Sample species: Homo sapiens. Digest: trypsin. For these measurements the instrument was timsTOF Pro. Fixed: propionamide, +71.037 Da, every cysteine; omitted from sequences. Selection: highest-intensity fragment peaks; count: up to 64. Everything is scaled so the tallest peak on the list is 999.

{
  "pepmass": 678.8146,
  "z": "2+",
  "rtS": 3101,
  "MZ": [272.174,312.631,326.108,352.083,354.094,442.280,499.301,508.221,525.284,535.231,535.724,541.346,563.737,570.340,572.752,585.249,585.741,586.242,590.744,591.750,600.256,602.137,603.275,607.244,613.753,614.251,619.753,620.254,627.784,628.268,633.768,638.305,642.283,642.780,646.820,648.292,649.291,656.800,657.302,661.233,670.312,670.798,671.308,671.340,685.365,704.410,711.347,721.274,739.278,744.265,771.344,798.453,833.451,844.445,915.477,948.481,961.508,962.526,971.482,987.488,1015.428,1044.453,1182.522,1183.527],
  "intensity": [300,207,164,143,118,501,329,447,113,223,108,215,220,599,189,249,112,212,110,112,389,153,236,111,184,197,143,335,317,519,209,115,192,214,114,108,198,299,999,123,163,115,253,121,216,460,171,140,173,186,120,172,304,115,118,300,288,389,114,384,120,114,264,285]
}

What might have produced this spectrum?
FNM(+15.99)DEYVGLPR, very high, 99%

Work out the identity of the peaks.
442.280: y4; 704.410: y6; 833.451: y7; 272.174: y2; 948.481: y8; 1183.527: b10 iso1; 1182.522: b10; 541.346: y5; 670.312: precursor-NH3++; 646.820: precursor-CH4SO++

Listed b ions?
b10.

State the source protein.
Glucosamine-6-phosphate deaminase 1 (GNPDA1, P46926), residues 69 to 79; the same sequence is also encoded elsewhere (other genes: 1).